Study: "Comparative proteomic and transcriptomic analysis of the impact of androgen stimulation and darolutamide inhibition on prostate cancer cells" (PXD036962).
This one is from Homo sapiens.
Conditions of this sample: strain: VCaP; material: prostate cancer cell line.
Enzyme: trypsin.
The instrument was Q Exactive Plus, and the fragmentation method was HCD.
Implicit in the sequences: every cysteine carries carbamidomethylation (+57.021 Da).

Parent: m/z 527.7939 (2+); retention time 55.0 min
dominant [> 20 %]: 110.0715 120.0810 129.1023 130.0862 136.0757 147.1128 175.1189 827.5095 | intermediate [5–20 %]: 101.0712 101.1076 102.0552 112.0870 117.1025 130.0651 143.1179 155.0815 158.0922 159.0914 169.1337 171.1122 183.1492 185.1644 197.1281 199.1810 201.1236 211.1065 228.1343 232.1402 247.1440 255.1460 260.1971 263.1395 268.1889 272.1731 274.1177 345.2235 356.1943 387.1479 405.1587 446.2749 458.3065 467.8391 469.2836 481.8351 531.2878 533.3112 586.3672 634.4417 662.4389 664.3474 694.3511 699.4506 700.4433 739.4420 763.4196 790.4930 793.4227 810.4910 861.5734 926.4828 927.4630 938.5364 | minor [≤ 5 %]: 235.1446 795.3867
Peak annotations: 147.11 = y1, 260.20 = y2, 446.27 = y3, 533.31 = y4, 664.35 = y5, 763.42 = y6, 926.48 = y7, 795.39 = b6, 129.10 = y1-H2O, 130.09 = y1-NH3, 101.11 = a1, 387.15 = internal MSW-H2O, 405.16 = internal MSW, 136.08 = Imm-Y, 159.09 = Imm-W
Candidate sequences:
1. KYVMSWIK - 99%
Monoisotopic mass: 1053.5681 Da; Mass error: +4.9 ppm; Backbone bonds with an ion: 7 of 7; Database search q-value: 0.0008; Protein: Methionine aminopeptidase 2 (METAP2, P50579); Species: Homo sapiens; Order not shown by the fragments: none